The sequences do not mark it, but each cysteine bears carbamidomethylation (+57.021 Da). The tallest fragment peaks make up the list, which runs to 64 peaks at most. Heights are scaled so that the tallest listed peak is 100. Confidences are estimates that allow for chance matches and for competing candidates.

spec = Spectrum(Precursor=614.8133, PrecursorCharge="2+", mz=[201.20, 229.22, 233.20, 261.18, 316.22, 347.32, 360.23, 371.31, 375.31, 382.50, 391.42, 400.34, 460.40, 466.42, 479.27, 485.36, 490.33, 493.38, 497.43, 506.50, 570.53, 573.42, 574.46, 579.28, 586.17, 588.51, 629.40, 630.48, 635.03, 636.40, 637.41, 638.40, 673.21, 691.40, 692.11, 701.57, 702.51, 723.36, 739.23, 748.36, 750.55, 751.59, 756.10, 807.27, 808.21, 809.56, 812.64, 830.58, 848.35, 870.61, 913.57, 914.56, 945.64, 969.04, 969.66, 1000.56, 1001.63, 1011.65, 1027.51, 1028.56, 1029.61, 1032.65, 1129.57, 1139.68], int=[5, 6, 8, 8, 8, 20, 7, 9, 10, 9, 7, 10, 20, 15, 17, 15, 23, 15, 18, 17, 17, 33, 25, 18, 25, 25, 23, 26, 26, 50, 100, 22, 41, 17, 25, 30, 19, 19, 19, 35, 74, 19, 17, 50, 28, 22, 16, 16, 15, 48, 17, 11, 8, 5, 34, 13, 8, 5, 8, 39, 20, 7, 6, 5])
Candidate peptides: {"VTN[+0.9840]YIFDSLR": 0.99}
PTMs: deamidation on N3
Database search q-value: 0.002
Taxon: Homo sapiens
Measured neutral mass: 1227.612 Da
Order not fixed by the main ion series: S8-R10
What each peak is: 201.20 = b2, 316.22 = b3, 375.31 = y3, 479.27 = b4, 490.33 = y4, 637.41 = y5, 638.40 = y5 iso1, 739.23 = b6, 750.55 = y6, 751.59 = y6 iso1, 913.57 = y7, 914.56 = y7 iso1, 1011.65 = y8-NH3, 1028.56 = y8, 1029.61 = y8 iso1, 1129.57 = y9

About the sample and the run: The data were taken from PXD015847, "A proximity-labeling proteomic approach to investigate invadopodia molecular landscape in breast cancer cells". Sample: Homo sapiens. BioID proximity biotinylation was used to map the in-cell neighbours of the invadopodia protein Tks5 in MDA-MB-231 breast cancer cells seeded on gelatin. Biotinylated proteins captured from cells expressing full-length Tks5-BirA*, PX-domain-deleted Tks5-BirA* (short form, not localized to invadopodia) or BirA* alone were compared by label-free quantification, with biological duplicates each injected three times. Recorded for this sample: strain: MDA-MB-231; material: cells; extract: avidin pulldown of biotinylated proteins. Cleaved with trypsin. These spectra were measured on LTQ Orbitrap Velos. Low-resolution MS/MS; allow 0.5 m/z on fragment masses.